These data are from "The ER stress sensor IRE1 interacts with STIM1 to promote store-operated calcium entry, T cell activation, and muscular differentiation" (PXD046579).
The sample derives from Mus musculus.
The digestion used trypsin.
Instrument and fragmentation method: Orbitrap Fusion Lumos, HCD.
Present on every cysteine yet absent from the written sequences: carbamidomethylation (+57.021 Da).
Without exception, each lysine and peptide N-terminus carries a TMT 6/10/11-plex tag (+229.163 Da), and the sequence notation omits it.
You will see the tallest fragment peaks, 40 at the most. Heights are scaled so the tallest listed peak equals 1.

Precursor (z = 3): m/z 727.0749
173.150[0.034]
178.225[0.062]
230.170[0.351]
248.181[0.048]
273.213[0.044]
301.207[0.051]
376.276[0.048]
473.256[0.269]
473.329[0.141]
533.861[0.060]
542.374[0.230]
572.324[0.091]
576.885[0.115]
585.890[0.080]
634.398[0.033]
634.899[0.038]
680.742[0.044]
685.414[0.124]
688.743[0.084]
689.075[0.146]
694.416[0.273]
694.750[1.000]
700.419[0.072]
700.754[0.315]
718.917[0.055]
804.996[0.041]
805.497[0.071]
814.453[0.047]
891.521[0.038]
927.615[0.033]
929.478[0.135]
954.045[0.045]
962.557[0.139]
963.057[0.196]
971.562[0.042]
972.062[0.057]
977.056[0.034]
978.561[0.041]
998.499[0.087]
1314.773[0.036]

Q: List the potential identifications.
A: AGDVLEDS[Phospho]PKRPK (99%)

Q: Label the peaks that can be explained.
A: cleaved tag at 230.170, a1 at 273.213, b1 at 301.207, y1 at 376.276, b3 at 473.256, y2 at 473.329, y5-NH3^2 at 533.861, y5^2 at 542.374, b4 at 572.324, y6-H3PO4^2 at 576.885, y7-H3PO4^2 at 634.398, y7-H3PO4^2 13C at 634.899, b5 at 685.414, p-H3PO4^3 at 694.416, y10-H3PO4^2 at 804.996, y10-H3PO4^2 13C at 805.497, b6 at 814.453, b7 at 929.478, b8-H3PO4 at 998.499

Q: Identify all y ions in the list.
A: y1, y2 and y5.

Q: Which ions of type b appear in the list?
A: b1, b3, b4, b5, b6 and b7.